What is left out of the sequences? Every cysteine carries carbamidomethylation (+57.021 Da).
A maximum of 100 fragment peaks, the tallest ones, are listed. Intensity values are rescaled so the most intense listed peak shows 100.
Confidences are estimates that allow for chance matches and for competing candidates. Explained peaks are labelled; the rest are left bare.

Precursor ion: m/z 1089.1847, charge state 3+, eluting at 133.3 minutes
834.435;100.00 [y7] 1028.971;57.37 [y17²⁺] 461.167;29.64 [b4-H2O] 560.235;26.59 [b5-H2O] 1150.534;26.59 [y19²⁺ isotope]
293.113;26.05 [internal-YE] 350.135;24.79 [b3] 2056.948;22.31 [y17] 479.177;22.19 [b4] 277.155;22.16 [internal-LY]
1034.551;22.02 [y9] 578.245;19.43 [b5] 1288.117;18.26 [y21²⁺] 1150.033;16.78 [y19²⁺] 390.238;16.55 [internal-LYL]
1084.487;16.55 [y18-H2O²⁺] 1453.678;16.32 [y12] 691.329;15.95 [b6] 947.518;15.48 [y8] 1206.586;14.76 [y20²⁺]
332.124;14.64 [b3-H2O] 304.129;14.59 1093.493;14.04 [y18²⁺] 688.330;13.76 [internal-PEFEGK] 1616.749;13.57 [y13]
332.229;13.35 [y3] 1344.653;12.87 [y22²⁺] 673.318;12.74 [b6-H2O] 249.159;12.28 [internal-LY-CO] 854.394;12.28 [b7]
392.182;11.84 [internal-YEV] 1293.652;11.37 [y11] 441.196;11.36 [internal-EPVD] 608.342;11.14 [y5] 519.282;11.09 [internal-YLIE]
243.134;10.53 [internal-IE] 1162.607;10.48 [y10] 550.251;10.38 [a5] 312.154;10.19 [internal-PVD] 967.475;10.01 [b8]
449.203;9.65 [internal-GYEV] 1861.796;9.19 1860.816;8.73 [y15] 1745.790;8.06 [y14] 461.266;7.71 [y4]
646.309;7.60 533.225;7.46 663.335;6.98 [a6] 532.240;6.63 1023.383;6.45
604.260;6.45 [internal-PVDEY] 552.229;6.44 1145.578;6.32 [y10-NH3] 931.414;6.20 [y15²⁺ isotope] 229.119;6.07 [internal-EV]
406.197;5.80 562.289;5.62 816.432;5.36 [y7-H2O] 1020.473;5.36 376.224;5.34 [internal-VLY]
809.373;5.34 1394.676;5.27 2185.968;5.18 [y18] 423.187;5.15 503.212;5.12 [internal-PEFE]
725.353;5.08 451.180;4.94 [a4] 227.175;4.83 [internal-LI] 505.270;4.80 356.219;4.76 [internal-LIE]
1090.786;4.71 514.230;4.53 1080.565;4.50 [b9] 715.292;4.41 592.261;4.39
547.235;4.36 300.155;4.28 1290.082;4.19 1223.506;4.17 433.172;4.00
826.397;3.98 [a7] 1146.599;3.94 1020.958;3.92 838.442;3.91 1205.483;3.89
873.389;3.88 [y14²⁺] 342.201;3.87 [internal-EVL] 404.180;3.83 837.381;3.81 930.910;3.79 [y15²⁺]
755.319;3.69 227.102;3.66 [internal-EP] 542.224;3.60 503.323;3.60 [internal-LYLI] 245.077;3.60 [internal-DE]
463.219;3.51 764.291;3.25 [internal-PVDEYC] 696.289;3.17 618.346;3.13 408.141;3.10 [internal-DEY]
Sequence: EGYEVLYLIEPVDEYCMQSLPEFEGKK [99%]
Monoisotopic mass: 3264.5247 Da; Bonds covered: 20 of 26; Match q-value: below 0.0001; Neutral mass: 3264.532 Da; Residues the ladder does not order: E1-Y3, P11-V12, P21-E22, G25-K27

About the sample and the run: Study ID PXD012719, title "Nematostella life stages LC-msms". Source species: Nematostella vectensis. The digest was prepared with trypsin. Run on Q Exactive, fragmented with HCD.